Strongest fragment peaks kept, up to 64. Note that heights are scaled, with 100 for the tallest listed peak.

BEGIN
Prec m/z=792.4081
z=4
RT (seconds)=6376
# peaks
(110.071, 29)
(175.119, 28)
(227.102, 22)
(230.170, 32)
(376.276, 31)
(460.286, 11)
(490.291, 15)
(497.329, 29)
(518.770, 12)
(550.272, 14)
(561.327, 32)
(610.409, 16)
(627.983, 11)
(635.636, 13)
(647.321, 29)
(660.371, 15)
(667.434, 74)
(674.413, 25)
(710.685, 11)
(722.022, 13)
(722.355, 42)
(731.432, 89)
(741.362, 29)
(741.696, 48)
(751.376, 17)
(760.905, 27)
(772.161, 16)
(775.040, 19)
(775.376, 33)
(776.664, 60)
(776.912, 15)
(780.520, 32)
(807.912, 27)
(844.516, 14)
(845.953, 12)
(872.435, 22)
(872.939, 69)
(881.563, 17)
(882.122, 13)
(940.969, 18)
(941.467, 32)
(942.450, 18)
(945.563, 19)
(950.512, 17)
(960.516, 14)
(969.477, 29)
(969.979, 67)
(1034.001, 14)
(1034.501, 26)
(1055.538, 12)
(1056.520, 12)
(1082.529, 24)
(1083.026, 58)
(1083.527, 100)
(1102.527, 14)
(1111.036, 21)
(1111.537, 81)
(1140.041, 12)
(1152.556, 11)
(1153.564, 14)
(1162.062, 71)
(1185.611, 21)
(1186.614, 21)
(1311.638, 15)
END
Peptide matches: not identified
Observed mass: 3165.603 Da

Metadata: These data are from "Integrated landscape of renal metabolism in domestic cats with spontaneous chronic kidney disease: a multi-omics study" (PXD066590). The sample under study is from Felis catus. Sample details: material: kidney medulla. Proteins were subjected to digestion with trypsin. The measurements were made on Orbitrap Fusion Lumos.